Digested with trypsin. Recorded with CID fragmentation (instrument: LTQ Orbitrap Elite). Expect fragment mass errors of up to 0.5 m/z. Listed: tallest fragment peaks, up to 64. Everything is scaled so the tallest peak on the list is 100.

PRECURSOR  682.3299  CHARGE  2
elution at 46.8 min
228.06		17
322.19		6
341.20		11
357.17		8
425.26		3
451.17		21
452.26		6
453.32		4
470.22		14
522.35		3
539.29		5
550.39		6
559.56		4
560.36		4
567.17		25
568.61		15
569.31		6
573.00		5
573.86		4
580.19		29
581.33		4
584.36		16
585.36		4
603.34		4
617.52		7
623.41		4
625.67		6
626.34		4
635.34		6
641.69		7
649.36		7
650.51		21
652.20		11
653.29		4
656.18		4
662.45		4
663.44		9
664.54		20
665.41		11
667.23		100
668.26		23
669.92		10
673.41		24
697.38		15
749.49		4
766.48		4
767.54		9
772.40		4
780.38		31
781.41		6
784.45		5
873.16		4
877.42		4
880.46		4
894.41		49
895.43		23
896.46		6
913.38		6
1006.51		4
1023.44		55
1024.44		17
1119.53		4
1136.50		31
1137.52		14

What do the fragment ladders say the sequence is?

Taking the precursor at m/z 682.3299 with its charge of 2+, we get a neutral mass of 1362.645 Da.

y series, read from the C-terminus, starting from water plus a proton (19.018):
y2 322.19: +303.17 = a gap consistent with F + R, or M(+15.99) + R
y3 451.17: +128.98 = E
y4 580.19: +129.02 = E
y5 667.23: +87.04 = S
y6 780.38: +113.15 = L/I
y7 894.41: +114.03 = N
y8 1023.44: +129.03 = E
y9 1136.50: +113.06 = L/I
Last y ion to whole peptide (MH+): 227.15 = a gap consistent with A + R, or K/Q + V, or L/I + N

b series, read from the N-terminus, starting from a proton (1.007):
b2 228.06: +227.05 = a gap consistent with A + R, or K/Q + V, or L/I + N
b3 341.20: +113.14 = L/I
b4 470.22: +129.02 = E
b5 584.36: +114.14 = N
b6 697.38: +113.02 = L/I
b7 784.45: +87.07 = S
b8 913.38: +128.93 = E
From the last b ion to the whole peptide (MH+ - H2O): 432.26 = a gap (residues unknown)

These singly charged ions give only part of the sequence: [227.05]LENLSEE[303.17]. I and L are not distinguished.

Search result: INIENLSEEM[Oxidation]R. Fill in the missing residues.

The gap of 227.05 is IN, calculated 227.127.
The gap of 303.17 is M[Oxidation]R, calculated 303.137.
Its calculated mass is 1362.645 Da, and the precursor gives 1362.645.

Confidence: firm
Annotated peaks: y5 = 667.23 | y8 = 1023.44 | y7 = 894.41 | y9 = 1136.50 | y6 = 780.38 | y4 = 580.19 | b5-NH3 = 567.17 | prec-H2O++ = 673.41 | y5 M+1 = 668.26 | y3 = 451.17 | b2 = 228.06 | b5 = 584.36 | y9++ = 568.61 | b6 = 697.38 | y9 M+1 = 1137.52 | b4 = 470.22 | b3 = 341.20 | b8 = 913.38 | y6 M+1 = 781.41 | y2 = 322.19 | b7 = 784.45 | b7-H2O = 766.48 | y7-NH3 = 877.42 | y4 M+1 = 581.33 | b5 M+1 = 585.36 | y9-NH3 = 1119.53